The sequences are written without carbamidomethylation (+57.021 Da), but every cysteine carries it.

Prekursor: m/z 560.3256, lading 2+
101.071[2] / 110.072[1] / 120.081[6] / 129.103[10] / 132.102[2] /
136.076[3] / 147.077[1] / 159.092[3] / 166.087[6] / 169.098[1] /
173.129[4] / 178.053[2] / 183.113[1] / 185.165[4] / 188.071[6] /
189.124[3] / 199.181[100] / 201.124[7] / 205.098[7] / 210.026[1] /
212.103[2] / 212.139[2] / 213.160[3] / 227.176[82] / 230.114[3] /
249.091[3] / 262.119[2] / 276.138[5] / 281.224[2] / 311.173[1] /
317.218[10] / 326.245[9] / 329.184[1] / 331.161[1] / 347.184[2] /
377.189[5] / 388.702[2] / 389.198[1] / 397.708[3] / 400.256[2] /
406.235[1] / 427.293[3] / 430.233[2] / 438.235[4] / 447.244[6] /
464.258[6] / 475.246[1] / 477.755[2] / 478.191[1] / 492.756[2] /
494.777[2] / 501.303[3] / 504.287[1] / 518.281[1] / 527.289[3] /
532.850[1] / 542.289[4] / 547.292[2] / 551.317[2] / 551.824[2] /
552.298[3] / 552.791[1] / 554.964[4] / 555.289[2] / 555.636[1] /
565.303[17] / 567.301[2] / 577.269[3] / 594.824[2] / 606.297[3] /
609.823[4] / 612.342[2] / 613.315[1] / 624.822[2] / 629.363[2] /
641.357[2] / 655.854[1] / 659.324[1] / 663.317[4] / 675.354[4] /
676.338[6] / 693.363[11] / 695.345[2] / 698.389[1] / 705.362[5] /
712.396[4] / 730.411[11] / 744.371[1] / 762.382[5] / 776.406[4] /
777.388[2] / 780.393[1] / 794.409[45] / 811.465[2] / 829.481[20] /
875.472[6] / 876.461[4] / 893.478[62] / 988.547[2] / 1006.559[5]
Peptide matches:
  LIVTQTM[Oxidation]KGL (prob. 99%)
Mods: oxidation on M7; Chemical formula: C49H90N12O15S; Monoisotopic mass: 1118.6369 Da; Explained intensity: 78%; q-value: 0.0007; Source protein: Beta-lactoglobulin (LGB, P02754); Protein's organism: Bos taurus; Precursor neutral mass: 1118.637 Da; Residues whose order the peaks leave open: none
Assigned peaks: 132.102 is y1 | 189.124 is y2 | 317.218 is y3 | 464.258 is y4 | 565.303 is y5 | 693.363 is y6 | 347.184 is y6(2+) | 794.409 is y7 | 397.708 is y7(2+) | 893.478 is y8 | 447.244 is y8(2+) | 1006.559 is y9 | 227.176 is b2 | 326.245 is b3 | 427.293 is b4 | 988.547 is b9 | 494.777 is b9(2+) | 400.256 is y4-64 | 501.303 is y5-64 | 547.292 is y5-18 | 629.363 is y6-64 | 675.354 is y6-18 | 676.338 is y6-17 | 730.411 is y7-64 | 776.406 is y7-18 | 777.388 is y7-17 | 388.702 is y7-18(2+) | 389.198 is y7-17(2+) | 829.481 is y8-64 | 875.472 is y8-18 | 438.235 is y8-18(2+) | 199.181 is a2 | 551.317 is precursor-18(2+) | 173.129 is internal VT-28 | 183.113 is internal VT-18 | 185.165 is internal IV-28 | 201.124 is internal VT | 212.103 is internal TQ-18 | 213.160 is internal IV | 230.114 is internal TQ | 249.091 is internal TM[Oxidation] | 276.138 is internal M[Oxidation]K | 311.173 is internal VTQ-18 | 329.184 is internal VTQ | 331.161 is internal TQT | 377.189 is internal TM[Oxidation]K | 430.233 is internal VTQT | 101.071 is Q immonium

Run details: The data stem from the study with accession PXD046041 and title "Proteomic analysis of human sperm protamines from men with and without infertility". The biological material was derived from Homo sapiens. Sample conditions: material: sperm; extract: acid-extracted protamines, gel bands of protamine 1 and 2. Digestion protease: chymotrypsin. Instrument | Orbitrap Fusion Lumos.